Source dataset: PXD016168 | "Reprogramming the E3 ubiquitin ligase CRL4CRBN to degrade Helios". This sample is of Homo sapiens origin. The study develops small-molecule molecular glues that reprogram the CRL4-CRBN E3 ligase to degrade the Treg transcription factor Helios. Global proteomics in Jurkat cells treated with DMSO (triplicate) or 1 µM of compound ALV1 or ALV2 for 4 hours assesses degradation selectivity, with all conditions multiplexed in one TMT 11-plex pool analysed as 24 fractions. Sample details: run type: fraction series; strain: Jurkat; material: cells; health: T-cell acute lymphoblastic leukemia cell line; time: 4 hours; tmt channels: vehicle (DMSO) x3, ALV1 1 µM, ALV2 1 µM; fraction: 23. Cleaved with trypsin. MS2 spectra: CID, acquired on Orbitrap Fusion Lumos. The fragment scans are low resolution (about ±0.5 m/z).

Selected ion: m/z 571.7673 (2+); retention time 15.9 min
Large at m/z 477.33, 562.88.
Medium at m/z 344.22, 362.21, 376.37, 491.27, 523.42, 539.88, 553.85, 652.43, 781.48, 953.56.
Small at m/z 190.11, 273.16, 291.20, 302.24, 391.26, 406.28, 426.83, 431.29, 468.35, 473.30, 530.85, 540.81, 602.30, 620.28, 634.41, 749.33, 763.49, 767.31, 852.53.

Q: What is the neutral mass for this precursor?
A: It is 1141.520 Da, since (m/z − 1.00728) × 2 gives that value.

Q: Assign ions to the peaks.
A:
376.37,y1 +K[TMT6plex]
523.42,y2 +M[Oxidation]
652.43,y3 +E
781.48,y4 +E
852.53,y5 +A
426.83,y5++
953.56,y6 +T
477.33,y6++
190.11,b1 +[Acetyl]-M[Oxidation]
291.20,b2 +T
362.21,b3 +A
491.27,b4 +E
620.28,b5 +E
767.31,b6 +M[Oxidation]
634.41,y3-H2O
763.49,y4-H2O
468.35,y6-H2O++
273.16,b2-H2O
344.22,b3-H2O
473.30,b4-H2O
602.30,b5-H2O
749.33,b6-H2O
562.88,p-H2O++

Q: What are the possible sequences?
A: [Acetyl]-M[Oxidation]TAEEM[Oxidation]K[TMT6plex] [99%]

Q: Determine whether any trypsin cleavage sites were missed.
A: There are none.

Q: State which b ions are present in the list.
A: b1, b2, b3, b4, b5 and b6.

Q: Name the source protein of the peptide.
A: Peptidyl-prolyl cis-trans isomerase FKBP4 (FKBP4, Q02790), residues 1 to 7.